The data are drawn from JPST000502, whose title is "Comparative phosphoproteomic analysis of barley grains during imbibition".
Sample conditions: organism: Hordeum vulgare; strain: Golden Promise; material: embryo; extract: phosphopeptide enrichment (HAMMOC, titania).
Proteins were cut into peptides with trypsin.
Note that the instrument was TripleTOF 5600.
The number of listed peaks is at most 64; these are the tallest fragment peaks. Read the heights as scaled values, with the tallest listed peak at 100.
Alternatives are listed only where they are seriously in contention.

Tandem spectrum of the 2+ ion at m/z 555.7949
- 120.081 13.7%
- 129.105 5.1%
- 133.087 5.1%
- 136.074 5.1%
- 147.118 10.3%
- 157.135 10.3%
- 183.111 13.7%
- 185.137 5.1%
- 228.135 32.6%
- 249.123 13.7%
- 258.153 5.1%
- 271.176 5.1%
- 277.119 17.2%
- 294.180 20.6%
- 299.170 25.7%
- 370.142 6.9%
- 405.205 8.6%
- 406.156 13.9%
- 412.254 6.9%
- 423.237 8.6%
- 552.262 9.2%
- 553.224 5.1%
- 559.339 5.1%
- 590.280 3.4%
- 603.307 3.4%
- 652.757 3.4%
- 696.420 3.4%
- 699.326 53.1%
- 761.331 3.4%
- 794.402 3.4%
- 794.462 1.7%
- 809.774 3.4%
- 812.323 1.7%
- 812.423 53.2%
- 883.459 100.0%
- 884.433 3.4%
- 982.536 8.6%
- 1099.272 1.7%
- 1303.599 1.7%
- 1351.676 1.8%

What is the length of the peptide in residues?
10 residues long.

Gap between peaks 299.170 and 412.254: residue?
Delta = 113.084; match: leucine or isoleucine (L/I) (residue mass 113.084).

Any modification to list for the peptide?
Negative.

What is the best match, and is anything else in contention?
GAVAIFEEFK 99%

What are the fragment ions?
294.180 [y2 +FK]; 552.262 [y4 +EE]; 699.326 [y5 +F]; 812.423 [y6 +I]; 883.459 [y7 +A]; 982.536 [y8 +V]; 228.135 [b3 +GAV]; 299.170 [b4 +A]; 412.254 [b5 +I]; 794.402 [y6-H2O]; 271.176 [a4]; 249.123 [internal FE-CO]; 277.119 [internal FE]; 120.081 [imm. F]

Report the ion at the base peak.
At m/z 883.459 the ion is y7, which denotes the last 7 residues (AIFEEFK), charge 1+.